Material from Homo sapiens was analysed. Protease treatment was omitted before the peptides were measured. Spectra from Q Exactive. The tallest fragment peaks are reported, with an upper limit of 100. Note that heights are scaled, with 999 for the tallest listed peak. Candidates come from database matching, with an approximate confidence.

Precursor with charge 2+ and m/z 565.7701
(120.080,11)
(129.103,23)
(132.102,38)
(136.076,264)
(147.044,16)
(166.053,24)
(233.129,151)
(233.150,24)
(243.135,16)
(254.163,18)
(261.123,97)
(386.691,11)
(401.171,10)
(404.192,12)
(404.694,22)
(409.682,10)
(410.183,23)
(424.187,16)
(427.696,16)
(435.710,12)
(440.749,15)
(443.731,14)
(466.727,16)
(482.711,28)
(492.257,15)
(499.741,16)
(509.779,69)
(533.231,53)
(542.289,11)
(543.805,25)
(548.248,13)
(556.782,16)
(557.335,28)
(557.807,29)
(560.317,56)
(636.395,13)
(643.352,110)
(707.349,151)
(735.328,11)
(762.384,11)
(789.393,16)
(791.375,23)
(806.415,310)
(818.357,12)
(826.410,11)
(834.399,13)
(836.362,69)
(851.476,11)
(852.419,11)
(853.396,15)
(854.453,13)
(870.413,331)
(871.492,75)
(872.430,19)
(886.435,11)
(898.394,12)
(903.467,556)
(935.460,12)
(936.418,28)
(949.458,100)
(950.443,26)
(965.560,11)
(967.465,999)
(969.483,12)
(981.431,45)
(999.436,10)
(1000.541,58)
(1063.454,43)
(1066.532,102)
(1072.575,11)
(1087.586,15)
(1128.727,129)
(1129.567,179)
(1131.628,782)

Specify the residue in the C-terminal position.
L/I (leucine or isoleucine).

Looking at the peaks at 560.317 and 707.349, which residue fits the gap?
The interval measures 147.032 and matches methionine (M) with oxidation, residue mass 147.035.

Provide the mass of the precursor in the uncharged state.
The neutral mass is 1129.526 Da, from (m/z − 1.00728) × 2.

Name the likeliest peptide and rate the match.
YPYM[Oxidation]RNGTL - 99%

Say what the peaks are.
* 132.10 = y1
* 136.08 = Imm-Y
* 233.13 = a2
* 233.15 = y2
* 261.12 = b2
* 424.19 = b3
* 435.71 = y7 2+
* 560.32 = y5
* 643.35 = y6-CH4SO
* 707.35 = y6
* 735.33 = int(PYM[Oxidation]RNG)
* 806.42 = y7-CH4SO
* 853.40 = y7-NH3
* 870.41 = y7
* 898.39 = b7
* 903.47 = y8-CH4SO
* 949.46 = y8-H2O
* 950.44 = y8-NH3
* 967.47 = y8
* 981.43 = b8-H2O
* 999.44 = b8